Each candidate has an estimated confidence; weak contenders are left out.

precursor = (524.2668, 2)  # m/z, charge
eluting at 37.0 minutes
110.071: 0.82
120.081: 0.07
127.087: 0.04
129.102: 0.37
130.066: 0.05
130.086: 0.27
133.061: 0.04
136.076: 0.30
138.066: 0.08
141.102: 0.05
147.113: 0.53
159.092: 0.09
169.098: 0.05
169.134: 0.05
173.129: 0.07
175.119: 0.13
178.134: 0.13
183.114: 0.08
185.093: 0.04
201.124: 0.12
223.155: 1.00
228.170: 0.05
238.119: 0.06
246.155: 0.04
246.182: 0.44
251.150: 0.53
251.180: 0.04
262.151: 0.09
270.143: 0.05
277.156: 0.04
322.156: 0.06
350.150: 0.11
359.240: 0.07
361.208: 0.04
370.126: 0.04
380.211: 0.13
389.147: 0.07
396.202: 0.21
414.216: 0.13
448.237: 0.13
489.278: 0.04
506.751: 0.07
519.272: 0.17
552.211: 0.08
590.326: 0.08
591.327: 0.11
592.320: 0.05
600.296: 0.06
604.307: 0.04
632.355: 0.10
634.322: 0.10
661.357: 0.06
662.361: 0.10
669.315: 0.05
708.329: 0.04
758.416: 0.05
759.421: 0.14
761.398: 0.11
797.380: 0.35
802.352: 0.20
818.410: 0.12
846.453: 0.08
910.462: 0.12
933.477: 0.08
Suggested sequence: HIYWSDVK
Probability correct: 99%
Monoisotopic mass: 1046.5185 Da | Error: +0.5 ppm | Intensity explained: 67% | Order not fixed by the main ion series: none
Fragment annotation:
* 147.113 = y1
* 246.182 = y2
* 361.208 = y3
* 448.237 = y4
* 634.322 = y5
* 797.380 = y6
* 910.462 = y7
* 251.150 = b2
* 414.216 = b3
* 600.296 = b4
* 802.352 = b6
* 129.102 = y1-H2O
* 130.086 = y1-NH3
* 228.170 = y2-H2O
* 396.202 = b3-H2O
* 669.315 = b5-H2O
* 223.155 = a2
* 277.156 = int IY
* 322.156 = int YW-CO
* 350.150 = int YW
* 389.147 = int WSD
* 552.211 = int YWSD
* 110.071 = H immonium
* 136.076 = Y immonium
* 159.092 = W immonium

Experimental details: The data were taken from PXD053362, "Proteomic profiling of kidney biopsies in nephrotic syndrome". The biological source of the sample is Homo sapiens. Experimental condition: material: laser-microdissected kidney biopsy tissue (FFPE); clinical group: idiopathic nephrotic syndrome. Proteins were cut into peptides with trypsin. Which instrument and fragmentation? Orbitrap Exploris 480 and HCD.